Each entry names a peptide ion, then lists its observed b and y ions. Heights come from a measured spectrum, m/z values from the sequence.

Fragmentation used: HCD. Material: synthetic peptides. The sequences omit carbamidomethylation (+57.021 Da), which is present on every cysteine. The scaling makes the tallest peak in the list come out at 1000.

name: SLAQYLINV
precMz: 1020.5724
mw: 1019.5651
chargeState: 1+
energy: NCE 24
masses: [201.123, 232.129, 272.160, 345.213, 400.219, 458.297, 563.282, 621.361, 676.366, 749.419, 789.451, 820.456, 903.493]
heights: [22, 40, 22, 39, 135, 44, 389, 177, 997, 89, 1000, 47, 235]
label: ["b2", "y2", "b3", "y3", "b4", "y4", "b5", "y5", "b6", "y6", "b7", "y7", "b8"]

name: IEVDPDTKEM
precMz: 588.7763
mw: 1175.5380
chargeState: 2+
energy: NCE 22
masses: [150.058, 243.134, 279.101, 342.202, 360.665, 407.196, 418.179, 449.729, 457.229, 467.713, 508.244, 514.251, 532.234, 554.282, 623.271, 669.309, 720.323, 770.357, 835.350, 898.452, 934.419, 1027.494, 1063.461]
heights: [88, 1000, 21, 142, 72, 27, 10, 3, 190, 50, 37, 76, 18, 4, 10, 11, 259, 8, 137, 14, 277, 39, 41]
label: ["y1", "b2", "y2", "b3", "y6(2+)", "y3", "y7(2+)", "b8(2+)", "b4", "y8(2+)", "y4", "b9(2+)", "y9(2+)", "b5", "y5", "b6", "y6", "b7", "y7", "b8", "y8", "b9", "y9"]

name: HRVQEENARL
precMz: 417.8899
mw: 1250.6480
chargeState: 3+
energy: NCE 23
masses: [132.102, 147.587, 197.121, 237.145, 261.151, 288.203, 294.167, 325.672, 359.240, 390.193, 393.236, 430.217, 447.215, 473.283, 479.751, 482.733, 521.294, 557.802, 560.784, 602.326, 650.337, 731.368, 779.379, 859.427, 958.495]
heights: [84, 145, 48, 31, 593, 66, 205, 716, 288, 917, 89, 101, 346, 983, 93, 132, 122, 1000, 31, 646, 131, 428, 73, 68, 116]
label: ["y1", "b2(2+)", "b3(2+)", "y4(2+)", "b4(2+)", "y2", "b2", "b5(2+)", "y3", "b6(2+)", "b3", "y7(2+)", "b7(2+)", "y4", "y8(2+)", "b8(2+)", "b4", "y9(2+)", "b9(2+)", "y5", "b5", "y6", "b6", "y7", "y8"]

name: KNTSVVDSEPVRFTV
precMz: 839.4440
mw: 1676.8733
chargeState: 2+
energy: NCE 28
masses: [219.134, 243.145, 344.193, 431.225, 522.303, 530.293, 621.372, 629.362, 656.846, 718.425, 730.381, 744.389, 775.396, 780.904, 831.421, 847.467, 934.499, 960.463, 1049.526, 1148.595, 1156.584, 1247.663, 1334.695, 1435.743, 1549.786]
heights: [51, 284, 182, 102, 157, 453, 28, 317, 195, 829, 181, 493, 35, 360, 513, 183, 984, 300, 731, 1000, 50, 235, 262, 226, 91]
label: ["y2", "b2", "b3", "b4", "y4", "b5", "y5", "b6", "b12(2+)", "y6", "b13(2+)", "b7", "y14(2+)", "b14(2+)", "b8", "y7", "y8", "b9", "y9", "y10", "b11", "y11", "y12", "y13", "y14"]

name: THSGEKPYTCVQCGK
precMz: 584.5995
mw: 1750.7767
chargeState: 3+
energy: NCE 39
masses: [147.113, 204.134, 239.114, 326.146, 364.165, 369.182, 376.165, 383.167, 450.714, 492.223, 512.210, 556.747, 581.253, 591.292, 620.794, 640.305, 751.323, 757.342, 803.343, 852.370, 900.421, 1015.434, 1112.486, 1240.581, 1260.568]
heights: [184, 269, 1000, 120, 563, 13, 15, 33, 13, 210, 93, 55, 27, 167, 34, 54, 214, 40, 11, 276, 15, 135, 313, 13, 11]
label: ["y1", "y2", "b2", "b3", "y3", "b7(2+)", "y6(2+)", "b4", "b8(2+)", "y4", "b5", "y9(2+)", "b10(2+)", "y5", "y10(2+)", "b6", "y6", "y13(2+)", "b14(2+)", "y7", "b8", "y8", "y9", "y10", "b11"]

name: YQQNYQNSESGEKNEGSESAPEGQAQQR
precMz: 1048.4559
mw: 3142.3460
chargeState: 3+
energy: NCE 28
masses: [175.119, 292.129, 303.178, 457.228, 492.746, 502.273, 534.231, 687.353, 697.294, 816.396, 858.401, 913.449, 951.433, 984.486, 994.949, 1059.470, 1071.518, 1102.986, 1160.008, 1200.560, 1224.037, 1287.592, 1305.569, 1344.614]
heights: [46, 57, 51, 277, 58, 78, 133, 173, 73, 53, 74, 1000, 81, 197, 110, 46, 176, 147, 108, 91, 105, 49, 337, 95]
label: ["y1", "b2", "y2", "y8(2+)", "y9(2+)", "y4", "b4", "y6", "b5", "y7", "y16(2+)", "y8", "y18(2+)", "y9", "y19(2+)", "y20(2+)", "y10", "y21(2+)", "y22(2+)", "y11", "y23(2+)", "y12", "y24(2+)", "y13"]

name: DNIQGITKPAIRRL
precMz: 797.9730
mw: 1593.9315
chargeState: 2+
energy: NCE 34
masses: [132.102, 230.077, 288.203, 343.161, 427.290, 444.304, 471.220, 477.814, 528.241, 534.356, 562.867, 626.896, 641.325, 683.438, 725.478, 732.426, 740.460, 853.573, 954.621, 1067.705, 1124.726, 1252.785, 1307.743]
heights: [22, 872, 107, 226, 59, 47, 40, 46, 193, 51, 170, 174, 41, 162, 199, 321, 1000, 62, 128, 51, 159, 95, 51]
label: ["y1", "b2", "y2", "b3", "y7(2+)", "y3", "b4", "y8(2+)", "b5", "y9(2+)", "y10(2+)", "y11(2+)", "b6", "y12(2+)", "y6", "b13(2+)", "y13(2+)", "y7", "y8", "y9", "y10", "y11", "b12"]

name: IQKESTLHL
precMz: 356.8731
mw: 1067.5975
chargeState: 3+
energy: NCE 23
masses: [132.102, 242.150, 250.147, 269.161, 285.666, 293.663, 344.187, 350.187, 370.245, 382.245, 400.729, 414.235, 469.259, 478.264, 483.293, 499.287, 570.325, 687.367, 699.367, 800.451, 827.462]
heights: [73, 54, 19, 177, 10, 10, 5, 5, 3, 63, 3, 220, 1000, 401, 73, 11, 138, 14, 175, 12, 14]
label: ["y1", "b2", "b4(2+)", "y2", "y5(2+)", "b5(2+)", "b6(2+)", "y6(2+)", "b3", "y3", "b7(2+)", "y7(2+)", "b8(2+)", "y8(2+)", "y4", "b4", "y5", "b6", "y6", "b7", "y7"]

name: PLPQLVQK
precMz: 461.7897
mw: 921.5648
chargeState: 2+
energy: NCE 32
masses: [147.113, 211.144, 244.166, 275.171, 356.721, 374.240, 413.263, 436.255, 487.324, 549.340, 615.382, 712.435, 825.519]
heights: [114, 307, 54, 67, 480, 100, 28, 22, 130, 26, 75, 1000, 67]
label: ["y1", "b2", "y4(2+)", "y2", "y6(2+)", "y3", "y7(2+)", "b4", "y4", "b5", "y5", "y6", "y7"]

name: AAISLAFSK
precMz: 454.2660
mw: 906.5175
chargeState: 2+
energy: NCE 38
masses: [143.081, 147.113, 234.145, 256.166, 343.198, 381.213, 383.229, 452.250, 456.282, 565.334, 652.366, 765.451, 836.488]
heights: [387, 276, 1000, 49, 55, 778, 7, 540, 12, 219, 683, 94, 21]
label: ["b2", "y1", "y2", "b3", "b4", "y3", "y7(2+)", "y4", "b5", "y5", "y6", "y7", "y8"]

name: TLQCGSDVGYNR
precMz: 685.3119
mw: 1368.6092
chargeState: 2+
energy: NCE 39
masses: [175.119, 215.139, 289.162, 343.198, 452.225, 509.247, 608.315, 723.342, 810.374, 867.396, 1027.426, 1155.485]
heights: [303, 283, 125, 82, 77, 682, 1000, 249, 171, 739, 735, 235]
label: ["y1", "b2", "y2", "b3", "y3", "y4", "y5", "y6", "y7", "y8", "y9", "y10"]

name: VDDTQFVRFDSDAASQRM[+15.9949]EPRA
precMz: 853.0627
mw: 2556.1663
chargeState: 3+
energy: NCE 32
masses: [330.130, 343.209, 431.177, 472.251, 531.261, 559.236, 566.780, 667.810, 798.857, 969.951, 1107.990, 1223.569, 1425.628]
heights: [57, 1000, 40, 50, 51, 38, 445, 144, 43, 99, 250, 198, 222]
label: ["b3", "y3", "b4", "y4", "y9(2+)", "b5", "y10(2+)", "y12(2+)", "y14(2+)", "b17(2+)", "b19(2+)", "b10", "b12"]

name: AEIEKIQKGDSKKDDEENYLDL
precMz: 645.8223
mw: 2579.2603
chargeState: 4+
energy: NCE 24
masses: [132.102, 201.087, 247.129, 360.213, 556.801, 562.628, 637.319, 648.657, 664.364, 686.671, 741.026, 778.720, 794.067, 817.062, 843.439, 1029.503, 1111.035]
heights: [431, 142, 735, 30, 79, 25, 127, 48, 24, 336, 1000, 810, 48, 815, 33, 38, 51]
label: ["y1", "b2", "y2", "y3", "b10(2+)", "b15(3+)", "y5", "b17(3+)", "b12(2+)", "b18(3+)", "b19(3+)", "b20(3+)", "y20(3+)", "b21(3+)", "b15(2+)", "b18(2+)", "b19(2+)"]

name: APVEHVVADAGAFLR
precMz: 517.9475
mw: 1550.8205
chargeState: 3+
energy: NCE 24
masses: [169.097, 175.119, 218.139, 253.658, 267.637, 268.166, 282.169, 288.203, 317.171, 317.687, 366.706, 375.201, 397.208, 402.224, 410.719, 435.271, 459.738, 495.256, 506.309, 523.767, 534.267, 559.285, 563.330, 578.317, 633.336, 634.367, 642.838, 692.373, 732.404, 740.899, 749.394, 803.441, 820.431, 918.468, 919.500, 989.505, 1018.568, 1046.526, 1117.564, 1155.627]
heights: [110, 40, 30, 29, 18, 13, 31, 77, 145, 86, 402, 38, 8, 164, 25, 362, 668, 156, 221, 131, 173, 20, 1000, 66, 336, 345, 65, 344, 220, 234, 415, 87, 520, 182, 149, 32, 23, 51, 15, 6]
label: ["b2", "y1", "y3(2+)", "y4(2+)", "b5(2+)", "b3", "y5(2+)", "y2", "b6(2+)", "y6(2+)", "b7(2+)", "y7(2+)", "b4", "b8(2+)", "y8(2+)", "y3", "b9(2+)", "b10(2+)", "y4", "b11(2+)", "b5", "b12(2+)", "y5", "y11(2+)", "b6", "y6", "y12(2+)", "y13(2+)", "b7", "y14(2+)", "y7", "b8", "y8", "b9", "y9", "b10", "y10", "b11", "b12", "y11"]